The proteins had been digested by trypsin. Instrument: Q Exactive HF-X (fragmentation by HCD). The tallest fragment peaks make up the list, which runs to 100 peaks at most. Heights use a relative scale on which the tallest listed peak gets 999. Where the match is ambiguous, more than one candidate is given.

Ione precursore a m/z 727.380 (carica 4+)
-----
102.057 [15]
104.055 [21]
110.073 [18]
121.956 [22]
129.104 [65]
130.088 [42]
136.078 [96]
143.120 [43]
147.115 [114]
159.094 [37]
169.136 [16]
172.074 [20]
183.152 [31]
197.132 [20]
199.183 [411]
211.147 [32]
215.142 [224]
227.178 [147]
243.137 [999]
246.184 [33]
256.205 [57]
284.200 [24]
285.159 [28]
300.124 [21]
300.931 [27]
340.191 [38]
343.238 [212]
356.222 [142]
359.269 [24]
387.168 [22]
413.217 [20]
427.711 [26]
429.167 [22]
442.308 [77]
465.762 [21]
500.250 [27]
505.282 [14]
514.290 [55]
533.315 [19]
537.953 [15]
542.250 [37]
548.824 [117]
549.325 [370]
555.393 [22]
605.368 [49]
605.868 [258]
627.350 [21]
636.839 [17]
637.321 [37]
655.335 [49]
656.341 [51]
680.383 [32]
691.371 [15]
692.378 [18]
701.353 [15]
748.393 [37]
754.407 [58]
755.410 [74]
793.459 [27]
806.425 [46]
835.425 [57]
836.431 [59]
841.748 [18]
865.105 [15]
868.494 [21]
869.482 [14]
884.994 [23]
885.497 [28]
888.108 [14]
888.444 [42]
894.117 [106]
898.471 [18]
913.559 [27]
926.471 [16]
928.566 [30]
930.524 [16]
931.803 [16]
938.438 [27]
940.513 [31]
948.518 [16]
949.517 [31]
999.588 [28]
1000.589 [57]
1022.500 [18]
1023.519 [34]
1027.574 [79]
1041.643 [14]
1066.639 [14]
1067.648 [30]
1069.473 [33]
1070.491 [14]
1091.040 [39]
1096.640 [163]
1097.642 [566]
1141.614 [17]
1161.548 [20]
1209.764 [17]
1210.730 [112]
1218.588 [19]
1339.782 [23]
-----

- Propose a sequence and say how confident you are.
  1. LLSANNIHSVDMPLEMNPHTAFDLVK (prob. 99%)

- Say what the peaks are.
  147.12 [y1]; 246.18 [y2]; 359.27 [y3]; 793.46 [y7]; 930.52 [y8]; 465.76 [y8++]; 1027.57 [y9]; 514.29 [y9++]; 1141.61 [y10]; 636.84 [y11++]; 701.35 [y12++]; 806.43 [y14++]; 537.95 [y14+++]; 1022.50 [y18++]; 1091.04 [y19++]; 865.11 [y23+++]; 894.12 [y24+++]; 931.80 [y25+++]; 227.18 [b2]; 129.10 [y1-H2O]; 130.09 [y1-NH3]; 505.28 [y9-H2O++]; 199.18 [a2]; 102.06 [Imm-E]; 104.06 [Imm-M]; 110.07 [Imm-H]
Another precursor seems to contribute: IITLKPDVWYLSGGGLESTK, 3+, precursor 726.41. Ions: 691.37 [y7]; 748.39 [y8]; 835.43 [y9]; 948.52 [y10]; 1066.64 [b9]